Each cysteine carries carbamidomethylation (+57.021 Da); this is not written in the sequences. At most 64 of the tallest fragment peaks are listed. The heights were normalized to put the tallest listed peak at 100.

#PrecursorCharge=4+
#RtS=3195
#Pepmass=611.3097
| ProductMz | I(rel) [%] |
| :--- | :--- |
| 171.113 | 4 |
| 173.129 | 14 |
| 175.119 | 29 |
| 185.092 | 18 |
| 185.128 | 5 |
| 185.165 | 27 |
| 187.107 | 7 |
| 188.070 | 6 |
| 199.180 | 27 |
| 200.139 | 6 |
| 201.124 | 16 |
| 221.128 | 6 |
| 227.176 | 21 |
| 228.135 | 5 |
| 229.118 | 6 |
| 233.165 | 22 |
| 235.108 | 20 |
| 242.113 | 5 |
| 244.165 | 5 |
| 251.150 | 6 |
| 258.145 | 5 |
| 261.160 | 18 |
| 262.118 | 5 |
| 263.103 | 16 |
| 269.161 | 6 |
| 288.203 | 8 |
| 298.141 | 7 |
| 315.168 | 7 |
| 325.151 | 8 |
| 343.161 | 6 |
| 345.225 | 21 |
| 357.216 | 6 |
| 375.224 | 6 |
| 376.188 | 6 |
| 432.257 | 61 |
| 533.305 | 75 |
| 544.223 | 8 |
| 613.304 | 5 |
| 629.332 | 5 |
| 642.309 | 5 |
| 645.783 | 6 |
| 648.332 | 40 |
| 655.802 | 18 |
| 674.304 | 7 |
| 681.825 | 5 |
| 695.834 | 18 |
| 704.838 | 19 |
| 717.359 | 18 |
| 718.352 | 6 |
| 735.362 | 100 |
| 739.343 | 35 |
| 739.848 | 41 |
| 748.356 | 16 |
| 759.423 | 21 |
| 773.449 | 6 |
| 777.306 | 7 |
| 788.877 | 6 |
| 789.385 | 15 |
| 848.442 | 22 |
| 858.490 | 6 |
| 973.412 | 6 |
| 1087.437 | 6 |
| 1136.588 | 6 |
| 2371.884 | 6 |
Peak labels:
175.119,y1
288.203,y2
345.225,y3
432.257,y4
533.305,y5
648.332,y6
735.362,y7
848.442,y8
185.092,b2
242.113,b3
343.161,b4
704.838,b13++
748.356,b14++
717.359,y7-H2O
325.151,b4-H2O
695.834,b13-H2O++
739.343,b14-H2O++
788.877,b15-H2O++
315.168,a4
171.113,internal-GL
173.129,internal-IS-CO
187.107,internal-VS
199.180,internal-LL-CO
201.124,internal-IS
227.176,internal-LL
251.150,internal-LH
258.145,internal-SGL
739.848,b14-H2O++ isotope
Leading candidate: SPGTYMDGLLHHVSVISDTSGLR
Conf.: 0.99
Modifications: none
Mass error: +3.6 ppm
Share of listed intensity explained: 67%
Bond coverage: 13 of 22
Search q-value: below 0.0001
Measured neutral mass: 2441.210 Da
Residues whose order the peaks leave open: S1-P2, Y5-V13

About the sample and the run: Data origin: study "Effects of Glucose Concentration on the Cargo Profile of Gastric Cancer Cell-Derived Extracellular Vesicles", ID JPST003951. Taxonomy: Mus musculus. Sample details: strain: GAN-KP gastric cancer cells; material: extracellular vesicles from conditioned medium. Cleavage enzyme: trypsin. Which instrument? Q Exactive.